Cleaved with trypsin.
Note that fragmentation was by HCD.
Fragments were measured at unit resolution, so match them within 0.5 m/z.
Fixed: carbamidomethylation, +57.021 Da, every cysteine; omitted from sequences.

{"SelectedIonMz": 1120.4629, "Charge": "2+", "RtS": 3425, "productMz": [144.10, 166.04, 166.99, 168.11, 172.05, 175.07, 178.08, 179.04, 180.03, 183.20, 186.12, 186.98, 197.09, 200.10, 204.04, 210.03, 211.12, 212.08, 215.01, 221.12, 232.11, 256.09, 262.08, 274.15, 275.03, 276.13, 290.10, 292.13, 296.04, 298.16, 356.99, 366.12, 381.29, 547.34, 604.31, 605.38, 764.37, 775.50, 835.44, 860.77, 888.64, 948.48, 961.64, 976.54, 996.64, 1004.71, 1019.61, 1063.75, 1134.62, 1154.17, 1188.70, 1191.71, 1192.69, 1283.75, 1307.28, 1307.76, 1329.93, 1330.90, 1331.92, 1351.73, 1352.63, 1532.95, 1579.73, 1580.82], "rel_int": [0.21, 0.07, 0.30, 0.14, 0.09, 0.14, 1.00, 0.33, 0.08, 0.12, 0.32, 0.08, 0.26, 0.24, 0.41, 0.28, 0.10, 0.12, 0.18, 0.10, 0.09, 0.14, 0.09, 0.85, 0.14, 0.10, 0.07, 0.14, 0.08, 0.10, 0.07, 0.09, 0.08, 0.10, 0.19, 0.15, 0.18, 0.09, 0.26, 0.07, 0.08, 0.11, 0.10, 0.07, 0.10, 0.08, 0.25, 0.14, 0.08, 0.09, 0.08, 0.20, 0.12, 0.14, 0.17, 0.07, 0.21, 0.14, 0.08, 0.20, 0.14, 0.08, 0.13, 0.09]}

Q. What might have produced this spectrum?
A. AQLTSCDLCGDALACGPCDR, probability 99%

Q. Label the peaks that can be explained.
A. {"y1 +R": 175.07, "y2 +D": 290.10, "y4 +PC": 547.34, "y5 +G": 604.31, "y6 +C": 764.37, "y7 +A": 835.44, "y8 +L": 948.48, "y9 +A": 1019.61, "y10 +D": 1134.62, "y11 +G": 1191.71, "y12 +C": 1351.73, "y14 +DL": 1579.73, "b2 +AQ": 200.10, "b2-17": 183.20, "b3-17": 296.04, "a2": 172.05, "y11 13C": 1192.69, "y12 13C": 1352.63, "y14 13C": 1580.82}

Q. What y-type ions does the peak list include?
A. y1, y2, y4, y5, y6, y7, y8, y9, y10, y11, y12 and y14.